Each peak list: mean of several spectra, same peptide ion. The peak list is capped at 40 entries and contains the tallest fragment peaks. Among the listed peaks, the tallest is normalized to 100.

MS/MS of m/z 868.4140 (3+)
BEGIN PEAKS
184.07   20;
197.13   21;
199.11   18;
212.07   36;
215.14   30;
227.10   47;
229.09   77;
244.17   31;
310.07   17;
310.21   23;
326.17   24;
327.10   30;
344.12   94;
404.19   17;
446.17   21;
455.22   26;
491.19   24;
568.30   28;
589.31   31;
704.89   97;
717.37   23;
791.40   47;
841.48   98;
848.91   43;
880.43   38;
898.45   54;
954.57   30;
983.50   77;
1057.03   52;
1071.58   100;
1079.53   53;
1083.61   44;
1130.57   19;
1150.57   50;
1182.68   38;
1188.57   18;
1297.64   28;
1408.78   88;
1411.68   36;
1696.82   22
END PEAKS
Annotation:
404.19  y3
589.31  y5
717.37  y6
880.43  y7
1079.53  y9
1150.57  y10
1297.64  y11
1411.68  y12
791.40  y14(2+)
1696.82  y15
848.91  y15(2+)
898.45  y16(2+)
983.50  y18(2+)
1057.03  y19(2+)
1130.57  y20(2+)
229.09  b2
344.12  b3
491.19  b4
212.07  b2-NH3
327.10  b3-NH3
Proposed sequence: NNDFFGLVDGLNFAAQYQGKNDR [secure, 99%]
PTMs: none; Formula: C115H167N33O37; Theoretical neutral mass: 2602.2201 Da; Share of listed intensity explained: 51%; Cleavages seen: 15 of 22; From protein: Putative outer membrane porin protein NmpC (nmpC, P21420); Residues: 159-181; Order taken from the database: G6-L7, G10-L11, A15-Q16, G19-K20, N21-R23

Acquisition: Material from Escherichia coli was analysed. Acquired with HCD fragmentation.